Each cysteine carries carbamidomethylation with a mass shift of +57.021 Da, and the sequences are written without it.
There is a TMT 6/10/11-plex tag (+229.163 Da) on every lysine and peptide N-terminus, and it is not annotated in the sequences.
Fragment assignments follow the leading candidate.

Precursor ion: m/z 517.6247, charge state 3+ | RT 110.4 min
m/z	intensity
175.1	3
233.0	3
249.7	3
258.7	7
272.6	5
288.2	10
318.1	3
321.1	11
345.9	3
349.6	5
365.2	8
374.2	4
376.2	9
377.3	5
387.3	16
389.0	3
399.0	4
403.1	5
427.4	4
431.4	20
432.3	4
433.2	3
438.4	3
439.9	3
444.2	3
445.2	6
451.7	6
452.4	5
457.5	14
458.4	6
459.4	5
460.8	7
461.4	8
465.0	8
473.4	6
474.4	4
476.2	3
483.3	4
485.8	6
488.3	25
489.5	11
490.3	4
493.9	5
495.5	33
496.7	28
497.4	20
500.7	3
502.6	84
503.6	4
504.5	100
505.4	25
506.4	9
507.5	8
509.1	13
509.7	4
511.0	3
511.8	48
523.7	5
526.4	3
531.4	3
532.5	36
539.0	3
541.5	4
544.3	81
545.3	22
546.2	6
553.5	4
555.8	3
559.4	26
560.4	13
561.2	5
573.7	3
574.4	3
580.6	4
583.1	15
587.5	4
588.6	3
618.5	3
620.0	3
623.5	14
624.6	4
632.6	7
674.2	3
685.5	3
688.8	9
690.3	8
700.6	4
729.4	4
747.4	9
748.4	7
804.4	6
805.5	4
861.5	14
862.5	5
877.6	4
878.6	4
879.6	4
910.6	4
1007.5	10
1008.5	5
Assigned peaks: y1 175.1, y2 288.2, y3 387.3, y4 488.3, y5 559.4, y7 747.4, y7²⁺ 374.2, y8 910.6, y9 1007.5, y9²⁺ 504.5, b3 544.3, b5 804.4, b6 861.5, b6²⁺ 431.4, b8²⁺ 532.5, b9²⁺ 583.1, b11²⁺ 688.8, y9-H2O²⁺ 495.5, b10-H2O²⁺ or b4-H2O 623.5, p-H2O³⁺ 511.8, b3+i 545.3, y5+i 560.4, b6+i 862.5, y9+i 1008.5
Candidate sequences:
1. QSVPYGMATVIR	99%
Chemical formula: C66[13C]4H116N17[15N]O19S; Theoretical neutral mass: 1549.8489 Da; Precursor error: +2.1 ppm; Protein: Junctophilin-1 (JPH1, Q9HDC5); Protein's organism: Homo sapiens; Order taken from the database: Q1-V3

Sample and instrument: The sample was sourced from Homo sapiens. The enzyme used for digestion was trypsin. MS instrument: Orbitrap Fusion | fragmentation: CID. Fragment tolerance: 0.5 m/z.